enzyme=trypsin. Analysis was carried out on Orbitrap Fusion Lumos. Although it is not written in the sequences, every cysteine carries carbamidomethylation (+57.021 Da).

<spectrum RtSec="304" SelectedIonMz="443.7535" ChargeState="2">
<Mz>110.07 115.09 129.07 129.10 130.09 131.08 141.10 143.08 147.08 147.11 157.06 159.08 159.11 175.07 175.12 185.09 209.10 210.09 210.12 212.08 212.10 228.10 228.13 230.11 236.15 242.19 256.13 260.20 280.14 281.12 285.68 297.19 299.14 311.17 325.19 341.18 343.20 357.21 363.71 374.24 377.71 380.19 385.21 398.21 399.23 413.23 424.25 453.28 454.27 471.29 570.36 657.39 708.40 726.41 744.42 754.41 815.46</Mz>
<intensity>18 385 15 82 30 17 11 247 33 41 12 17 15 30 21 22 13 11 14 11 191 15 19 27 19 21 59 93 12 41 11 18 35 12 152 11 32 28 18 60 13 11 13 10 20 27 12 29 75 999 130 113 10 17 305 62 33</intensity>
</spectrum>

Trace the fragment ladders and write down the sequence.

Precursor neutral mass is 885.492 Da (m/z 443.7535, charge state 2+).

y fragments, read from the C-terminus, starting with one water and one proton (19.018):
y1 147.11: +128.09 = K
y2 260.20: +113.09 = L/I
y3 374.24: +114.04 = N
y4 471.29: +97.05 = P
y5 570.36: +99.07 = V
y6 657.39: +87.03 = S
y7 744.42: +87.03 = S
y8 815.46: +71.04 = A
Step from the last y ion to MH+: 71.04 = A

b fragments, read from the N-terminus, starting with one proton (1.007):
b2 143.08: +142.07 = possibly A + A
b3 230.11: +87.03 = S

AASSVPNLK matches; calculated mass 885.492 Da. These steps cannot tell L from I.

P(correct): 0.99
Identified fragments:
a(2): 115.09
y(1)-H2O: 129.10
y(1)-NH3: 130.09
int. AS-CO: 131.08
b(2): 143.08
int. SS-CO: 147.08
y(1): 147.11
int. SS-H2O: 157.06
int. AS: 159.08
int. SS: 175.07
b(3)-H2O: 212.10
int. NL: 228.13
b(3): 230.11
y(4)^2: 236.15
y(2)-H2O: 242.19
y(2): 260.20
y(5)^2: 285.68
b(4)-H2O: 299.14
int. VPN: 311.17
int. PNL: 325.19
y(3)-NH3: 357.21
y(7)-H2O^2: 363.71
y(3): 374.24
b(5)-H2O: 398.21
y(8)-H2O^2: 399.23
int. VPNL: 424.25
y(4)-H2O: 453.28
y(4)-NH3: 454.27
y(4): 471.29
y(5): 570.36
y(6): 657.39
y(7)-H2O: 726.41
y(7): 744.42
y(8): 815.46